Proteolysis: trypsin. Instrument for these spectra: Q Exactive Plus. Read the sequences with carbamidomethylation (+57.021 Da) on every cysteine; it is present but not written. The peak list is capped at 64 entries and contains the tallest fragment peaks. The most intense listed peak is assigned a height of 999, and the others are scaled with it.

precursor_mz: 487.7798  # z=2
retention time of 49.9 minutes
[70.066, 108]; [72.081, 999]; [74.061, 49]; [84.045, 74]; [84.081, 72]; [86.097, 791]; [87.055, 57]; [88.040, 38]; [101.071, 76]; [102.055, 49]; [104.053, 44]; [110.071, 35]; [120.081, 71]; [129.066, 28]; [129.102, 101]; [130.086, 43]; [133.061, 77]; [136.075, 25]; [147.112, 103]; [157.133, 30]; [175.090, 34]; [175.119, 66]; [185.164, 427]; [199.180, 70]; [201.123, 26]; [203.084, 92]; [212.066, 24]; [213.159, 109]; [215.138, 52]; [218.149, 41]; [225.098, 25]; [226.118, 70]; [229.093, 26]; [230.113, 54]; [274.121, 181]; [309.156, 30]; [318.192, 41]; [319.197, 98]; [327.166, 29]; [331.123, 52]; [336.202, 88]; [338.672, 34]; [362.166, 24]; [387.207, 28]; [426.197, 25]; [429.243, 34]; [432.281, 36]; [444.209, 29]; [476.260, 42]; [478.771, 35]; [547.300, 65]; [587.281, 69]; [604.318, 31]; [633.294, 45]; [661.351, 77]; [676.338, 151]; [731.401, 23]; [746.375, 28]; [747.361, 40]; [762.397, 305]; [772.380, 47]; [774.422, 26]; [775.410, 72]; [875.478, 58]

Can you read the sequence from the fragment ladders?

The precursor ion (m/z 487.7798, charge 2+) has a neutral mass of 973.545 Da.

y series, C-terminal end first, starting from the mass of water plus a proton (19.018):
y1 147.112: +128.094 = K
y2 218.149: +71.037 = A
y3 319.197: +101.048 = T
y4 432.281: +113.084 = L/I
y6 661.351: +229.070 = a gap, perhaps D + N
y7 762.397: +101.046 = T
y8 875.478: +113.081 = L/I
Final y -> MH+: 99.07 = V

That gives VLT<229.070>LTAK; these steps do not settle the rest. L = Leu or Ile.

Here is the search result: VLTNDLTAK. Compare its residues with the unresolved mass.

ND accounts for the 229.070 gap (calc. 229.070).
The peptide's calculated mass is 973.544 Da.

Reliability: 0.99
Annotation:
- 72.081: immonium V
- 74.061: immonium T
- 84.081: immonium K-NH3
- 86.097: immonium L/I
- 87.055: immonium N
- 88.040: immonium D
- 129.102: y1-H2O
- 130.086: y1-NH3
- 147.112: y1
- 185.164: a2
- 201.123: y2-NH3
- 213.159: b2
- 215.138: internal LT
- 218.149: y2
- 319.197: y3
- 331.123: internal TND
- 429.243: y8-H2O²⁺
- 432.281: y4
- 444.209: internal LTND
- 478.771: prec-H2O²⁺
- 661.351: y6
- 762.397: y7
- 875.478: y8